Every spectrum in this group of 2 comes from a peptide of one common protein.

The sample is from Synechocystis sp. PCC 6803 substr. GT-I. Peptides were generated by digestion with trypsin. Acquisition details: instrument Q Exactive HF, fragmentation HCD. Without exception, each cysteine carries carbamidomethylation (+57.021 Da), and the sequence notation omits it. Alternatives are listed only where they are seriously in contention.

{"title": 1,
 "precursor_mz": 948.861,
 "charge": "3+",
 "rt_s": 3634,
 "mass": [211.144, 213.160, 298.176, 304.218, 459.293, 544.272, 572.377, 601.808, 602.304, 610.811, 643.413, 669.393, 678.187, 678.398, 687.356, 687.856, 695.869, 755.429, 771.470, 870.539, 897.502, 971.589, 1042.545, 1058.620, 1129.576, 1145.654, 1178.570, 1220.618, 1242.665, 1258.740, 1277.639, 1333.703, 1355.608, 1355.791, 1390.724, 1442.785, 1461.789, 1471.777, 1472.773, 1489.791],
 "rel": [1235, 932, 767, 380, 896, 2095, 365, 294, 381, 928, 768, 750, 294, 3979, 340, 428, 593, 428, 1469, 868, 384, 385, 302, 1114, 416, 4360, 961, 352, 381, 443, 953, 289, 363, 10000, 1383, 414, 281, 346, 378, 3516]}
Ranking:
#1 VLN[+0.9840]GLKETYNSLGVPISSTVQAIQAIK - highly likely
Ion assignments:
  211.144 int. PI
  213.160 b2
  298.176 int. PIS
  459.293 y4
  572.377 y5
  601.808 b11-H2O++
  602.304 b11-NH3++
  610.811 b11++
  643.413 y6
  669.393 y13-H2O++
  678.398 y13++
  687.356 b13-NH3++
  687.856 b13-NH3++ M+1
  695.869 b13++
  755.429 b7
  771.470 y7
  870.539 y8
  971.589 y9
  1058.620 y10
  1145.654 y11
  1220.618 b11
  1258.740 y12
  1333.703 b12
  1355.791 y13
  1390.724 b13
  1461.789 a14
  1471.777 b14-H2O
  1472.773 b14-NH3
  1489.791 b14

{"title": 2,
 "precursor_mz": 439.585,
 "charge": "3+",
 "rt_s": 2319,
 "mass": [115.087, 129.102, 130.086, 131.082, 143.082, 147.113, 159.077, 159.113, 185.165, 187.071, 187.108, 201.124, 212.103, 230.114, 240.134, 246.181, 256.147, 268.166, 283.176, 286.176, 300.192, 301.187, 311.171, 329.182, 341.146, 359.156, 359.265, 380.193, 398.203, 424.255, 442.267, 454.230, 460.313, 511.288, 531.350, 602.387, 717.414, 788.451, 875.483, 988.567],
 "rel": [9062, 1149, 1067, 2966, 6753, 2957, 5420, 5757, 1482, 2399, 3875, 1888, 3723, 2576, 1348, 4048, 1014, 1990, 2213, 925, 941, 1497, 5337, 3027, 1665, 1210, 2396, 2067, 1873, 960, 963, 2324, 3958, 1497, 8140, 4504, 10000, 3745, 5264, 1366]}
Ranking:
#1 AASVISAN[+0.9840]AATIVK - almost certain
Ion assignments:
  115.087 a2
  129.102 y1-H2O
  130.086 y1-NH3
  131.082 int. AS-CO
  143.082 b2
  147.113 y1
  159.077 int. AS
  159.113 int. SV-CO
  187.071 int. AN[+0.9840]
  187.108 int. SV
  201.124 int. IS
  212.103 b3-H2O
  230.114 b3
  246.181 y2
  268.166 int. ATI-H2O
  286.176 int. ATI
  300.192 int. SVI
  301.187 a4
  311.171 b4-H2O
  329.182 b4
  359.156 int. N[+0.9840]AAT
  359.265 y3
  424.255 b5-H2O
  442.267 b5
  460.313 y4
  511.288 b6-H2O
  531.350 y5
  602.387 y6
  717.414 y7
  788.451 y8
  875.483 y9
  988.567 y10

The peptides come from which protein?
Allophycocyanin beta chain (apcB, Q01952).

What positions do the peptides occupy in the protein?
AASVISANAATIVK (40-53), VLNGLKETYNSLGVPISSTVQAIQAIK (108-134).

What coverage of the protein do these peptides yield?
41 out of 161 residues (25%).